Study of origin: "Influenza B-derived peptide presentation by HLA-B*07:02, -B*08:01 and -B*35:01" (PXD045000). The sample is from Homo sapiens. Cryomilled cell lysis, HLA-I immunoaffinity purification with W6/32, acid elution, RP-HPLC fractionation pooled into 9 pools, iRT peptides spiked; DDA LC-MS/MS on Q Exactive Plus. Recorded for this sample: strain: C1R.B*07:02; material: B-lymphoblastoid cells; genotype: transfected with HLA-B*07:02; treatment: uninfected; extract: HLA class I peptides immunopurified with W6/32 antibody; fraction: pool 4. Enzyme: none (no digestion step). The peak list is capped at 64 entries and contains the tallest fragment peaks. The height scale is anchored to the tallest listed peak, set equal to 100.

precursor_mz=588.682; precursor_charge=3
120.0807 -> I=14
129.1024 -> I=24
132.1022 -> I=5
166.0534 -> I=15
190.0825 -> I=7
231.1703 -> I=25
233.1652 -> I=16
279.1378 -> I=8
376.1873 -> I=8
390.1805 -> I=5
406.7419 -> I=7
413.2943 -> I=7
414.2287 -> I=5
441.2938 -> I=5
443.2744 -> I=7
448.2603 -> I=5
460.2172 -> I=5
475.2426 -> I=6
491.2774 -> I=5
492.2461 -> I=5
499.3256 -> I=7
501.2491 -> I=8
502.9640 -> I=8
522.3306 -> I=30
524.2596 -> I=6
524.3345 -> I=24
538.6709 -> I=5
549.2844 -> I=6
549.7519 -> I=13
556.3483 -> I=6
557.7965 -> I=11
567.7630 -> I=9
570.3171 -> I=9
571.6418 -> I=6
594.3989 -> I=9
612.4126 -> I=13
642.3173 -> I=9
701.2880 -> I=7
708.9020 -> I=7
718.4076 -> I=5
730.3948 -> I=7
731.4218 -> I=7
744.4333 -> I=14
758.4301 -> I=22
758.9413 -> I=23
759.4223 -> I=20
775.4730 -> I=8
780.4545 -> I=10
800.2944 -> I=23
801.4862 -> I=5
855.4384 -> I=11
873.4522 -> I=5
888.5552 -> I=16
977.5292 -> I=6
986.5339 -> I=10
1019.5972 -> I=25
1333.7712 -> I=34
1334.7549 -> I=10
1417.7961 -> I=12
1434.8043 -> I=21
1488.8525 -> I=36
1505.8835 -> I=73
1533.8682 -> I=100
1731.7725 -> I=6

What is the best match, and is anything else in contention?
KIEKIYIMKADTVIV - 0.99

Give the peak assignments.
231.1703 -> y2 +IV, 499.3256 -> b4, 612.4126 -> b5 +I, 775.4730 -> b6 +Y, 888.5552 -> b7 +I, 1019.5972 -> b8 +M, 1434.8043 -> b12, 1533.8682 -> b13 +V, 594.3989 -> b5-H2O, 708.9020 -> b12-H2O^2, 1505.8835 -> a13

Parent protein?
Tumor necrosis factor receptor superfamily member 8 (TNFRSF8, P28908), residues 513 to 527.

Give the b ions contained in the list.
b4, b5, b6, b7, b8, b12 and b13.

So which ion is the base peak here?
At m/z 1533.8682 the ion is b13, which denotes the first 13 residues (KIEKIYIMKADTV), charge 1+.

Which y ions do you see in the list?
y2.